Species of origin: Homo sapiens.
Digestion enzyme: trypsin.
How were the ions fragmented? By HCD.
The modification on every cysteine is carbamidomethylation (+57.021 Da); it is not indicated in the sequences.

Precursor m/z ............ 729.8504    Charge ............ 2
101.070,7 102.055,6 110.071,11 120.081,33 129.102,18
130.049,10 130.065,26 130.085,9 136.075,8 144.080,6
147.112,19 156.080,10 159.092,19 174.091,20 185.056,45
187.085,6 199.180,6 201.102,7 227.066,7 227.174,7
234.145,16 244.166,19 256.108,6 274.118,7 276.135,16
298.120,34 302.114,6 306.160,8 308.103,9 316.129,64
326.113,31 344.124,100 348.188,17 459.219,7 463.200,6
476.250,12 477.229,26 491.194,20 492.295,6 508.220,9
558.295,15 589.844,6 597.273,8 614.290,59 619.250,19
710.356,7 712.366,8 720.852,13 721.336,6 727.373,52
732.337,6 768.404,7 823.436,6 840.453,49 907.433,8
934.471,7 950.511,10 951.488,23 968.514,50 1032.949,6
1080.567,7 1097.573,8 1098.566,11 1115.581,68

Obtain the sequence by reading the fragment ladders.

For the precursor at m/z 729.8504 in charge state 2+, the neutral mass is 1457.686 Da.

Start at 19.018 (water plus a proton) and follow the y series from the C-terminus:
y1 147.112: +128.094 = K
y2 234.145: +87.033 = S
y3 348.188: +114.043 = N
y4 477.229: +129.041 = E
y5 614.290: +137.061 = H
y6 727.373: +113.083 = L/I
y7 840.453: +113.080 = L/I
y8 968.514: +128.061 = Q
y9 1115.581: +147.067 = F
Interval from the last y ion to the full peptide (MH+): 343.11 = an unread stretch

The b series is read from the N-terminus and starts from a proton (1.007):
b ion 344.124: +343.117 = an unread stretch
b ion 491.194: +147.070 = F
b ion 619.250: +128.056 = Q
b ion 732.337: +113.087 = L/I

Putting the steps together: <343.117>FQLLHENSK. This is not a full sequence. L stands for leucine or isoleucine, which have the same mass.

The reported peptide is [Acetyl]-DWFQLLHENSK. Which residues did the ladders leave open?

343.117 = [Acetyl]-DW (calculated 343.117)
Its calculated mass is 1457.694 Da, and the precursor gives 1457.686.

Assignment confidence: almost certain
Ions assigned:
- 147.112: y1+
- 234.145: y2+
- 348.188: y3+
- 477.229: y4+
- 614.290: y5+
- 727.373: y6+
- 840.453: y7+
- 968.514: y8+
- 1115.581: y9+
- 558.295: y9++
- 344.124: b2+
- 491.194: b3+
- 619.250: b4+
- 732.337: b5+
- 129.102: y1-H2O+
- 130.085: y1-NH3+
- 459.219: y4-H2O+
- 823.436: y7-NH3+
- 950.511: y8-H2O+
- 951.488: y8-NH3+
- 476.250: y8-NH3++
- 1097.573: y9-H2O+
- 1098.566: y9-NH3+
- 326.113: b2-H2O+
- 130.049: a1+
- 316.129: a2+
- 463.200: a3+
- 720.852: precursor-H2O++
- 721.336: precursor-NH3++
- 199.180: int. LL-CO
- 227.174: int. LL
- 276.135: int. FQ
- 492.295: int. QLLH
- 101.070: immonium Q
- 102.055: immonium E
- 110.071: immonium H
- 120.081: immonium F
- 159.092: immonium W